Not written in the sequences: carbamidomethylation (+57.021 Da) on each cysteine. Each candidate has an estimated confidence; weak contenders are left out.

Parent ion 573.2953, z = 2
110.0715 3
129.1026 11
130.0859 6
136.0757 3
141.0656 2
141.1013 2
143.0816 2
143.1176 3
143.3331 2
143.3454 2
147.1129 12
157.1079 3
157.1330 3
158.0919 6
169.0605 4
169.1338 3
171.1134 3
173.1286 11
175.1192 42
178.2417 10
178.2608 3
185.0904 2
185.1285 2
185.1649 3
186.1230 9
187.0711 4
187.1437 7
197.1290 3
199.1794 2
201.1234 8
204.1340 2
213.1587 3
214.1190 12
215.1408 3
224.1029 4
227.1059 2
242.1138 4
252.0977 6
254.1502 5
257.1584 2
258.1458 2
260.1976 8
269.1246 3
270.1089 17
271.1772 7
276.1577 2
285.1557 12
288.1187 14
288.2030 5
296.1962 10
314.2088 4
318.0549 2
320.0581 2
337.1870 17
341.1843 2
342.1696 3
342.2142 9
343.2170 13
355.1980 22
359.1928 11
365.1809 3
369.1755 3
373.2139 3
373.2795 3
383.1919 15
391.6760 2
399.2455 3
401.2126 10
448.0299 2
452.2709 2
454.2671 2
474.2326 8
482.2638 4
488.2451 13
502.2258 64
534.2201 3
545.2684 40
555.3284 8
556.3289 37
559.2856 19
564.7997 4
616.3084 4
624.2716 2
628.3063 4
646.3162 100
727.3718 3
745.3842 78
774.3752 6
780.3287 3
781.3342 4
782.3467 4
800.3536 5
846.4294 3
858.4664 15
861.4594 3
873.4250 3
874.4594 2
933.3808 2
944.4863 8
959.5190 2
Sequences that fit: {"EGTIVSASPER": 0.99}
PTMs: none | Elemental formula: C47H80N14O19 | Share of listed intensity explained: 33% | Bond coverage: 7 of 10 | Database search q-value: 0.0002 | Precursor neutral mass: 1144.576 Da | Order taken from the database: E1-G2, I4-V5, P9-E10
Peak assignments: y1 at 175.1192; y3 at 401.2126; y4 at 488.2451; y5 at 559.2856; y6 at 646.3162; y8 at 858.4664; y9 at 959.5190; b2 at 187.0711; b3 at 288.1187; y1-H2O at 157.1079; y1-NH3 at 158.0919; y6-H2O at 628.3063; b2-H2O at 169.0605; b3-H2O at 270.1089; b4-H2O at 383.1919; b5-H2O at 482.2638; b8-H2O at 727.3718; internal VSA at 258.1458; internal TIV-H2O at 296.1962; internal TIV at 314.2088

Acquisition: Organism: Moorella thermoacetica ATCC 39073. Recorded for this sample: strain: ATCC 39073. The sample was digested using trypsin. The measurements used Orbitrap Fusion Lumos as the mass spectrometer and HCD for fragmentation.